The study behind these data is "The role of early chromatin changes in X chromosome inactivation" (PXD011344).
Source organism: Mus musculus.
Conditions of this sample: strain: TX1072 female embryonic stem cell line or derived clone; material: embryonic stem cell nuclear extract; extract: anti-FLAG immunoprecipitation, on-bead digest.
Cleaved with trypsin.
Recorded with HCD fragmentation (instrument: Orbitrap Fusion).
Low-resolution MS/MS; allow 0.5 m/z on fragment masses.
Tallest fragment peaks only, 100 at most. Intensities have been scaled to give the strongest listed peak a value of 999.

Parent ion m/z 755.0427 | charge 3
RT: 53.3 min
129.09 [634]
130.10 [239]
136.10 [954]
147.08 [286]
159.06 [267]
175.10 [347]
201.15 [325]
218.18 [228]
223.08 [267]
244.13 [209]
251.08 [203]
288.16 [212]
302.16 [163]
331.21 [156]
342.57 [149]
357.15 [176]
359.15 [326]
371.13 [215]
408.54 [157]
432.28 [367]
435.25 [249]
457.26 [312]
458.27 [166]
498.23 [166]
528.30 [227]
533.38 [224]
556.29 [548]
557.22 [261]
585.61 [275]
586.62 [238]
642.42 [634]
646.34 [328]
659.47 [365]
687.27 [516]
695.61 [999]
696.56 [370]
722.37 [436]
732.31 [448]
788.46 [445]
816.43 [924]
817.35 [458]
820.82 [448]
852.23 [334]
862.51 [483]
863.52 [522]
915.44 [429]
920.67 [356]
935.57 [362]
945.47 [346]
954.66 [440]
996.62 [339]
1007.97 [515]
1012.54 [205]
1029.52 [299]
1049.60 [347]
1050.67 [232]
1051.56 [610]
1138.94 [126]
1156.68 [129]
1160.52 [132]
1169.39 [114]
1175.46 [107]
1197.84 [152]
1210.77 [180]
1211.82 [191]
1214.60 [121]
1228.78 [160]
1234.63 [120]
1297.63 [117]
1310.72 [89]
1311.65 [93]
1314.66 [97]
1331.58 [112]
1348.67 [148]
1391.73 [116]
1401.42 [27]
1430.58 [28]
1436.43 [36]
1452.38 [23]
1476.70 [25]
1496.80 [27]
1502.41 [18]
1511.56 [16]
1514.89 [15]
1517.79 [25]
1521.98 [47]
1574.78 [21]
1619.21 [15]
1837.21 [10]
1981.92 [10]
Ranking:
  RGDQVMEVNGQNFENITLAK (99%)
PTMs: none | Formula: C95H155N29O33S | Monoisotopic mass: 2262.1063 Da | Error: -0.0 ppm | Bond coverage: 14 of 19 | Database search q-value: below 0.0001 | Organism: Mus musculus | Precursor neutral mass: 2262.106 Da
Ions assigned: 129.09 is a1 or y1-18 | 147.08 is y1 | 201.15 is y2-17 | 218.18 is y2 | 331.21 is y3 | 432.28 is y4 | 457.26 is b4 | 528.30 is y5-17 or a5 | 556.29 is b5 | 557.22 is b5 13C | 642.42 is y6-17 | 659.47 is y6 | 687.27 is b6 | 788.46 is y7 | 816.43 is b7 | 817.35 is b7 13C | 915.44 is b8 | 935.57 is y8 | 1012.54 is b9-17 | 1029.52 is b9 | 1049.60 is y9 | 1050.67 is y9 13C | 1214.60 is b11 | 1234.63 is y11 | 1348.67 is y12